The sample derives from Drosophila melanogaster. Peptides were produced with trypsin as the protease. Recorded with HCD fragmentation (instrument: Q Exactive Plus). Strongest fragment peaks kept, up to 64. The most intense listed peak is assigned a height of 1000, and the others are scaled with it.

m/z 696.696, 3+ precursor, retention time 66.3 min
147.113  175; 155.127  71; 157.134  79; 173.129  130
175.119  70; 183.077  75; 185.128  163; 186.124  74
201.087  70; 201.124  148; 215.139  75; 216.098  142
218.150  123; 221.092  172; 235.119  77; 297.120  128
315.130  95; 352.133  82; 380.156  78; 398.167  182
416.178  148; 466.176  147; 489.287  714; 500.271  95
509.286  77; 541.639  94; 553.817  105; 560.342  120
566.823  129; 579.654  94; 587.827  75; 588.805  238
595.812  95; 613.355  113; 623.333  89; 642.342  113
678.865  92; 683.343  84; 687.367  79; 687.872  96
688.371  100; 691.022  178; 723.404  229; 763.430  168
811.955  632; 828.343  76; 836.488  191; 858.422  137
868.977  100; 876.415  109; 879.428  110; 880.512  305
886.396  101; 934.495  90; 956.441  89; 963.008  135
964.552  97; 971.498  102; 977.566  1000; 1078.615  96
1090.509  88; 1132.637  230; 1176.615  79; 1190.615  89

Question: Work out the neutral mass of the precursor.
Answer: Computed: 2087.066 Da. Method: (m/z − 1.00728) × 3.

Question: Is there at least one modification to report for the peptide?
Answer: The answer is no.

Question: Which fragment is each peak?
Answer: y(1)+ +K 147.11; y(2)+ +A 218.15; y(5)+ +TQL 560.34; y(6)+ +Y 723.40; y(7)+ +L 836.49; y(8)+ +Q 964.55; y(10)+ +PA 1132.64; y(10)++ 566.82; y(13)++ +HQK 763.43; y(14)++ +P 811.96; y(15)++ +N 868.98; y(15)+++ 579.65; y(16)++ +M 934.50; y(16)+++ 623.33; y(17)++ +G 963.01; y(17)+++ 642.34; b(2)+ +YG 221.09; b(3)+ +M 352.13; b(4)+ +N 466.18; b(7)+ +PHQ 828.34; b(8)+ +K 956.44; b(12)++ 683.34; b(15)++ +YTQ 879.43; y(2)-NH3+ 201.12; y(9)-H2O++ 509.29; p-NH3+++ 691.02

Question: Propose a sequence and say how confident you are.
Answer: YGMNPHQKPAQLYTQLAK
Posterior probability: 99%